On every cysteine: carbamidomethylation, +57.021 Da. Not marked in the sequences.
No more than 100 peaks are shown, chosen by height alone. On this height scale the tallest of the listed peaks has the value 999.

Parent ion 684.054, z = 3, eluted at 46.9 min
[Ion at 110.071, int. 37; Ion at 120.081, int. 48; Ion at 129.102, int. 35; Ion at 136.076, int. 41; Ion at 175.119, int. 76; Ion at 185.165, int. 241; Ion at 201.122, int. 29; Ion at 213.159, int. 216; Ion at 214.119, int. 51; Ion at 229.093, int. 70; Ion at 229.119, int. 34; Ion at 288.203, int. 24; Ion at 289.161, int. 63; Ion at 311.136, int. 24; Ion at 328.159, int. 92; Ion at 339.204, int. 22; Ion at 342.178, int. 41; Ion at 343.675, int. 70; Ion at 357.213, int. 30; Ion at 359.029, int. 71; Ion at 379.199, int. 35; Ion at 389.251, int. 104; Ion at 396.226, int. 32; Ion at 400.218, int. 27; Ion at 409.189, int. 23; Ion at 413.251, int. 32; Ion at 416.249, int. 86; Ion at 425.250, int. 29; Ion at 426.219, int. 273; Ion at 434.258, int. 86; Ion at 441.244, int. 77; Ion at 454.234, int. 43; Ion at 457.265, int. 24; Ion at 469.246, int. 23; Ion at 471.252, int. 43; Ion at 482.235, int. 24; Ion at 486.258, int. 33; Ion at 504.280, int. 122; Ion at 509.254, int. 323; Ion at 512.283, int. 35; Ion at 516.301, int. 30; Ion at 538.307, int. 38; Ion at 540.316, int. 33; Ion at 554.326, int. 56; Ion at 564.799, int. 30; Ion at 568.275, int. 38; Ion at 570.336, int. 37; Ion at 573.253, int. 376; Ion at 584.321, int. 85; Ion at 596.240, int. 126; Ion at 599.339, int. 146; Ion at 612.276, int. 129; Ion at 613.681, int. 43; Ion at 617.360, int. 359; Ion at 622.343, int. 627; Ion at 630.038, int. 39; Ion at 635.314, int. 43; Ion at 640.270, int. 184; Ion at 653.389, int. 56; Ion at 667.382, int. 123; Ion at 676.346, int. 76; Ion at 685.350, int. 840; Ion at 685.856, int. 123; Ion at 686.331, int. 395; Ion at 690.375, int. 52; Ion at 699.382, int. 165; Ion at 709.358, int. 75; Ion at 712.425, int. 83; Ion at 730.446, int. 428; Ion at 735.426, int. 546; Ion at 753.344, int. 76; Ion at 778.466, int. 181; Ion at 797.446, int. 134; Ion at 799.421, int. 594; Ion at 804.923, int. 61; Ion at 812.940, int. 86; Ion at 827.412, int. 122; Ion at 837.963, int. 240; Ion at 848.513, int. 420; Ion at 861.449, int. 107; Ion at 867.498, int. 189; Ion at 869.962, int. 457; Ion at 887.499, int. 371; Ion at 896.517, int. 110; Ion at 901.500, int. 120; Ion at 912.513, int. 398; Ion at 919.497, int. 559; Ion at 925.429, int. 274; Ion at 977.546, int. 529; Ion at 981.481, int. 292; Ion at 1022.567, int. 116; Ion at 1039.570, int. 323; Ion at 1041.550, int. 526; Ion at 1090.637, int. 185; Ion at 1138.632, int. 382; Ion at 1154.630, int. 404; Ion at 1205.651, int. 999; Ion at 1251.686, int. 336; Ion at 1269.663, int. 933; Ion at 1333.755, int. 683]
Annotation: y1 = 175.12, y2 = 289.16, y3 = 426.22, y4 = 573.25, y5 = 686.33, y5^2+ = 343.68, y6 = 799.42, y6^2+ = 400.22, y7 = 912.51, y8 = 1041.55, y9 = 1154.63, y10 = 1269.66, y11^2+ = 699.38, y13^2+ = 812.94, y14^2+ = 869.96, y15^2+ = 919.50, b2 = 213.16, b5 = 540.32, b6 = 653.39, b8 = 896.52, b10 = 1138.63, y3-17 = 409.19, y4-64 = 509.25, y5-64 = 622.34, y6-64 = 735.43, y7-64 = 848.51, y8-64 = 977.55, y9-64 = 1090.64, y11-64 = 1333.76, y11-64^2+ = 667.38, y11-18^2+ = 690.38, y14-64^2+ = 837.96, y14-17^2+ = 861.45, y15-64^2+ = 887.50, b11-18^2+ = 617.36, b13-18^2+ = 730.45, a2 = 185.17, internal-DL-28 = 201.12, internal-VN = 214.12, internal-NN = 229.09, internal-DL = 229.12, internal-VNN = 328.16, internal-NNL = 342.18, internal-LKD = 357.21, internal-LVNN = 441.24, internal-NLKD = 471.25, imm. H = 110.07
Match: VLVNNLKDLELLLM(+15.99)HNR (confidence 0.99)
Modifications: oxidation on M14 | Elemental formula: C90H156N26O26S | Monoisotopic mass: 2049.1405 Da | Explained intensity: 65% | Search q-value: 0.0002 | Source protein: 60S ribosomal protein L32 (PPAR00522_LOCUS6170, A0A7S0UUS7) | Protein positions: 75-91 | Observed mass: 2049.140 Da | Order not fixed by the main ion series: V1-L2

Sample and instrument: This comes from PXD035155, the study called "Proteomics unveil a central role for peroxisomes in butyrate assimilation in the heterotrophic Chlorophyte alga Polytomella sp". Origin (species): Polytomella sp. SAG 198.80. Peptides were produced with trypsin as the protease. Instrument | Q Exactive HF.